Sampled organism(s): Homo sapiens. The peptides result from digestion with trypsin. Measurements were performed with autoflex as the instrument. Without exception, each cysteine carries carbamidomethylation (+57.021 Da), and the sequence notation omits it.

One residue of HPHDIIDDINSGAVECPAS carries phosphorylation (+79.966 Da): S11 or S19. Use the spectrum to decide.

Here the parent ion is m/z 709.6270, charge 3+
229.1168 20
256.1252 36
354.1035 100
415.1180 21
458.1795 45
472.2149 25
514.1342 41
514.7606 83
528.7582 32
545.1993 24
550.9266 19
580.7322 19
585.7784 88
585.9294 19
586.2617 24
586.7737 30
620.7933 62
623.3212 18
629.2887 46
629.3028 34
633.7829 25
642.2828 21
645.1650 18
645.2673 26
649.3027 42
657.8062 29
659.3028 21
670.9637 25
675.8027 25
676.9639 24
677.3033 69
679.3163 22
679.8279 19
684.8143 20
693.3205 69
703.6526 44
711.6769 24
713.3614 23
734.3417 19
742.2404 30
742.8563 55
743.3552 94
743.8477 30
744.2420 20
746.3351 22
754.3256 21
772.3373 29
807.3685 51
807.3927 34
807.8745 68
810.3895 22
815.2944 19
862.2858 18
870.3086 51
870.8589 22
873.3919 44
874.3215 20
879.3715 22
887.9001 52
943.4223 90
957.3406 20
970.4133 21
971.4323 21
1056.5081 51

It sits on S19: HPHDIIDDINSGAVECPAS(ph). y3 at 354.1035, b13^2 at 693.3205 and b14^2 at 742.8563 will fit S19 but will not fit S11.

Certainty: high
Ions assigned: 229.12 (int(DI)), 256.13 (y3-H3PO4), 354.10 (y3), 472.21 (b8^2), 514.13 (y4), 528.76 (b9^2), 545.20 (y5-H3PO4), 585.78 (b10^2), 629.30 (b11^2), 649.30 (b12-NH3^2), 657.81 (b12^2), 676.96 (parent-H3PO4^3), 684.81 (b13-NH3^2), 693.32 (b13^2), 713.36 (b6), 734.34 (b14-NH3^2), 742.24 (y6), 742.86 (b14^2), 743.36 (b14^2 isotope), 772.34 (y8-H3PO4), 807.39 (b15^2), 810.39 (b7-H2O), 870.31 (y8), 943.42 (b8), 957.34 (y9), 971.43 (b18^2), 1056.51 (b9)